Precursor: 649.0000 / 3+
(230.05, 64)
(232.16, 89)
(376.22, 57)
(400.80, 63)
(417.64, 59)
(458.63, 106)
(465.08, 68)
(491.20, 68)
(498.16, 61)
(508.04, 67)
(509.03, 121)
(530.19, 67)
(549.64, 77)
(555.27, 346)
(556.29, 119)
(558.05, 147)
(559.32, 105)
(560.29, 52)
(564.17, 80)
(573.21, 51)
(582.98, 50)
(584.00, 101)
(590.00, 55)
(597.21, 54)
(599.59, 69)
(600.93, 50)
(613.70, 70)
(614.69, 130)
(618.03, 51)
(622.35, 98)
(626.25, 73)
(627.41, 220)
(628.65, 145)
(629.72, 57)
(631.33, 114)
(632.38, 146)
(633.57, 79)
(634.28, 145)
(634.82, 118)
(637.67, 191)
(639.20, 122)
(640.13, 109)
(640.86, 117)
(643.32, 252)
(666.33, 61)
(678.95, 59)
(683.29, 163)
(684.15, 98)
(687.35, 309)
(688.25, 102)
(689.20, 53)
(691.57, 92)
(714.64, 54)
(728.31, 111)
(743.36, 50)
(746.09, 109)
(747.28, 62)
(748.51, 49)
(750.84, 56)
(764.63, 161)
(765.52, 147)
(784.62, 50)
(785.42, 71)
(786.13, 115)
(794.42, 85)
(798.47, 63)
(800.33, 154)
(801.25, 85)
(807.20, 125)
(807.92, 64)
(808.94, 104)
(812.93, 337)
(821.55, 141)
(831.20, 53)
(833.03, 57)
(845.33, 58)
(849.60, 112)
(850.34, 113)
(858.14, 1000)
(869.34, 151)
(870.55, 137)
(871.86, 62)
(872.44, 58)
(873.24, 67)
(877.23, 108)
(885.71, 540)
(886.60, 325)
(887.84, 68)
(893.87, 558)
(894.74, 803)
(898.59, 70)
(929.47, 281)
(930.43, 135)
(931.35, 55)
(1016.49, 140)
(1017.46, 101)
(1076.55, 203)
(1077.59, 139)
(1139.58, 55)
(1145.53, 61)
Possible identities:
1) (+229.16)-SLEQIEFWQGGEHR (very high)
Mods: a TMT 6/10/11-plex tag on the N-terminus; Elemental formula: C84[13C]4H130N23[15N]O26; Theoretical neutral mass: 1943.9693 Da; Explained intensity: 26%; Backbone bonds with an ion: 9 of 13; Source protein: Pyridoxine/pyridoxamine 5'-phosphate oxidase (pdxH, Q8X647); Measured neutral mass: 1943.978 Da; Peptide ends: one end was not made by the enzyme; Residues the ladder does not order: S1-E3, G11-H13
Ion assignments: 498.16 -> y4+, 509.03 -> y8++, 555.27 -> y5+, 556.29 -> y5+ isotope, 559.32 -> b3+, 560.29 -> b3+ isotope, 573.21 -> y9++, 683.29 -> y6+, 687.35 -> b4+, 688.25 -> b4+ isotope, 800.33 -> b5+, 801.25 -> b5+ isotope, 869.34 -> y7+, 885.71 -> b13++, 929.47 -> b6+, 930.43 -> b6+ isotope, 1016.49 -> y8+, 1017.46 -> y8+ isotope, 1076.55 -> b7+, 1077.59 -> b7+ isotope, 1145.53 -> y9+

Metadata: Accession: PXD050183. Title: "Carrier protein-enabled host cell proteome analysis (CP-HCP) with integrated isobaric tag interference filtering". Source organism: Escherichia coli. Experimental condition: strain: DH5-alpha; material: cell lysate digest; medium: LB broth. Cleaved with trypsin. Tandem mass spectra were obtained on Orbitrap Fusion by means of CID fragmentation. Fragment m/z values are accurate only to about 0.5.